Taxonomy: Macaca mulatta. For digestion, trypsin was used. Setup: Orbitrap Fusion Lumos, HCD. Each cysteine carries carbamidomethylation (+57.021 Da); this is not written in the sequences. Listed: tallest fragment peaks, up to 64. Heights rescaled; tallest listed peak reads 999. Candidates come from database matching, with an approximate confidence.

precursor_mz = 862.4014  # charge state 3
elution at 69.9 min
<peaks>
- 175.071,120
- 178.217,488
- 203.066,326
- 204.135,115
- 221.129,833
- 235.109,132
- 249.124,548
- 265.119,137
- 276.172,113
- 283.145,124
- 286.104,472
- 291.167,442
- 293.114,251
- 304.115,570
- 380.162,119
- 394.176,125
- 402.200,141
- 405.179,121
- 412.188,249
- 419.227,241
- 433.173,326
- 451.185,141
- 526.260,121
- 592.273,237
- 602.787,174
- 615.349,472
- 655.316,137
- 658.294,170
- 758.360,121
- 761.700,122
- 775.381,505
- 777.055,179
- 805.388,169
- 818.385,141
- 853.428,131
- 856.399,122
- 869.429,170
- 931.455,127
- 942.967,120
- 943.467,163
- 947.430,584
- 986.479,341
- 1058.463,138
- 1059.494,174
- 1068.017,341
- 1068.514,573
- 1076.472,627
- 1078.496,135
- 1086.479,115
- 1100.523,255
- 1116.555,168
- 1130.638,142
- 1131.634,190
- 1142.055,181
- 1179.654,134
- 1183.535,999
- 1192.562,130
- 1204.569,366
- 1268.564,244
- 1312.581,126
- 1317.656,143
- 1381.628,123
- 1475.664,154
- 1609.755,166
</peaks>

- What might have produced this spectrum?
  1) SDTFYSFKYEIKEGDCPVQSGK - 99%

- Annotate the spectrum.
  y_2 +GK at 204.135 | y_3 +S at 291.167 | y_4 +Q at 419.227 | y_6 +PV at 615.349 | y_7 +C at 775.381 | y_9 +GD at 947.430 | y_10 +E at 1076.472 | y_11 +K at 1204.569 | y_11++ at 602.787 | y_12 +I at 1317.656 | y_14 +YE at 1609.755 | y_14++ at 805.388 | y_15++ +K at 869.429 | y_16++ +F at 942.967 | y_17++ +S at 986.479 | y_18++ +Y at 1068.017 | b_2 +SD at 203.066 | b_3 +T at 304.115 | b_4 +F at 451.185 | b_10 at 1268.564 | b_11 +I at 1381.628 | y_4-NH3 at 402.200 | y_7-NH3 at 758.360 | y_10-H2O at 1058.463 | y_18-NH3++ at 1059.494 | b_3-H2O at 286.104 | b_4-H2O at 433.173 | a_2 at 175.071 | precursor-H2O+++ at 856.399 | int TF-CO at 221.129 | int SF at 235.109 | int TF at 249.124 | int YE-CO at 265.119 | int FK at 276.172 | int YE at 293.114 | int TFY-H2O at 394.176 | int TFY at 412.188 | y_16++ iso1 at 943.467 | y_18++ iso1 at 1068.514